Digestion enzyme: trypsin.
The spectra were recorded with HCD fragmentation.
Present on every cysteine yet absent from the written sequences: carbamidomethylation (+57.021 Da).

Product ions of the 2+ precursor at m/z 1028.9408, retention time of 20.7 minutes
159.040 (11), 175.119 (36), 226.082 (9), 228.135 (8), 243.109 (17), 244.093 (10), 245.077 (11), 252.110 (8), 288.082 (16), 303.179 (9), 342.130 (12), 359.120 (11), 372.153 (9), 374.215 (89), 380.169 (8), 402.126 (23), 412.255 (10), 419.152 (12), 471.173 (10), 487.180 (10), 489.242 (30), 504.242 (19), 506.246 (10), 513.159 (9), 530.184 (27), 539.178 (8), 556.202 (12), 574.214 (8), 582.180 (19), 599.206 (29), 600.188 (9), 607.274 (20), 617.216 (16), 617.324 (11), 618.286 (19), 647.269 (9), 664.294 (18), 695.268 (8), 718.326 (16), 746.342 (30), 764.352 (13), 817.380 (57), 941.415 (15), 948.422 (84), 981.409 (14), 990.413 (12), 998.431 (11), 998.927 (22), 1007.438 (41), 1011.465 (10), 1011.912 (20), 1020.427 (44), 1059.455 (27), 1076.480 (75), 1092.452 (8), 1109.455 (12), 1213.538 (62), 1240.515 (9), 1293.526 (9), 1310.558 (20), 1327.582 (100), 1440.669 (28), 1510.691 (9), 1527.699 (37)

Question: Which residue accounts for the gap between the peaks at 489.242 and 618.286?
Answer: They sit 129.044 apart, and that matches glutamate (E) (residue mass 129.043).

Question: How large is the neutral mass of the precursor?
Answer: It comes to 2055.867 Da, via (m/z − 1.00728) × 2.

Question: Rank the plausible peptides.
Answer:
1. [Carbamyl]-DENQSINHQMAQEDAQR [99%]

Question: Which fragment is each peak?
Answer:
- y11, 1327.582
- y3, 374.215
- y8, 948.422
- y9, 1076.480
- y10, 1213.538
- y7, 817.380
- p-NH3++, 1020.427
- y13, 1527.699
- y1, 175.119
- y6, 746.342
- y4, 489.242
- b5-H2O, 599.206
- y12, 1440.669
- y9-NH3, 1059.455
- b4, 530.184
- b3, 402.126
- y10++, 607.274
- y11-NH3, 1310.558
- y5, 618.286
- y11++, 664.294
- internal NQ, 243.109
- b5, 617.216
- b2, 288.082
- y16-NH3++, 941.415
- b8, 981.409
- y13++, 764.352
- b9, 1109.455
- internal ED, 245.077
- b1, 159.040
- internal EN, 244.093
- b4-NH3, 513.159
- b11-H2O, 1293.526
- b11-H2O++, 647.269
- internal EN-H2O, 226.082
- b5-NH3, 600.188
- y2, 303.179
- internal ENQ, 372.153
- internal IN, 228.135
- internal NHQ, 380.169
- internal NH, 252.110

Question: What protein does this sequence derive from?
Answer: Annexin A7 (ANXA7, P20073), residues 332 to 348.